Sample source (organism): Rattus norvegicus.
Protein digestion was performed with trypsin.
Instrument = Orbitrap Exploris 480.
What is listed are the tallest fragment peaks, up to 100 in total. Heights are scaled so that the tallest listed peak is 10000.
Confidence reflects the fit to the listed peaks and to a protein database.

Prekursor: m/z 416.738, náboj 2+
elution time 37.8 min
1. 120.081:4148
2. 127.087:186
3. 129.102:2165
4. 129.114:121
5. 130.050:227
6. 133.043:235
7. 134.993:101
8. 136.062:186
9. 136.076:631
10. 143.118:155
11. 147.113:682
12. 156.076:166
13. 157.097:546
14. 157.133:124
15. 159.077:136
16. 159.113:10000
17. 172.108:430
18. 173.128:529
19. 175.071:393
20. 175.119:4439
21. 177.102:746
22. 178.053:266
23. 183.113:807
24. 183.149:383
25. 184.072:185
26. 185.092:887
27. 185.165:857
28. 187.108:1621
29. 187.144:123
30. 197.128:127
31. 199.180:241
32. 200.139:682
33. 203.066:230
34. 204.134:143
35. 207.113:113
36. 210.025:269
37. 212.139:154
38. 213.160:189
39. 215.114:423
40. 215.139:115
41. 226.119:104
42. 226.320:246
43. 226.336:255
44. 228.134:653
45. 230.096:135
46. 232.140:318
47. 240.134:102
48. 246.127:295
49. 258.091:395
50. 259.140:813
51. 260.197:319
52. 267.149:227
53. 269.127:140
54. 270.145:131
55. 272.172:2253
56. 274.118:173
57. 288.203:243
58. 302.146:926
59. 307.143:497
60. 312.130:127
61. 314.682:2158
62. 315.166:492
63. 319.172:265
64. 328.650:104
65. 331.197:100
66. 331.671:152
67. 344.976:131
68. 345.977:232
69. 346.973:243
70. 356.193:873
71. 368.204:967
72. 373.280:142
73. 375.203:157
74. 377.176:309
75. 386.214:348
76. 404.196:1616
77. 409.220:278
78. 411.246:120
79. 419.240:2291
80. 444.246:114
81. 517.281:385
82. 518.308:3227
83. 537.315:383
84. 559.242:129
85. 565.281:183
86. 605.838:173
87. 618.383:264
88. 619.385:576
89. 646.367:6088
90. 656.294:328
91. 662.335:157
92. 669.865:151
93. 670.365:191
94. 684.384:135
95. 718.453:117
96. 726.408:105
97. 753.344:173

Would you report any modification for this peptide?
None.

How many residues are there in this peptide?
Peptide length = 7 residues.

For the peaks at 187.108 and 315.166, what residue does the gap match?
For a gap of 128.058, the match is glutamine (Q), with residue mass 128.059.

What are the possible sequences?
SVQVFPR
Estimated confidence: 95%
Close rivals: none found

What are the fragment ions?
imm. F at 120.081, imm. R at 129.114, a2 at 159.113, y1 at 175.119, b2 at 187.108, int VQ-CO at 200.139, int VQ at 228.134, y2 at 272.172, b3 at 315.166, int QVF at 375.203, y3 at 419.240, y4 at 518.308, y5 at 646.367

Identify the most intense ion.
m/z: 159.113 | Ion: a2 | Description: the first 2 residues (SV), charge 1+, minus CO

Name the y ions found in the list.
y1, y2, y3, y4 and y5.

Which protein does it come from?
Beta-hexosaminidase subunit beta (Hexb, Q6AXR4), residues 40 to 46; the same sequence is also encoded elsewhere (other genes: 1).

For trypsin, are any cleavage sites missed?
Zero missed sites.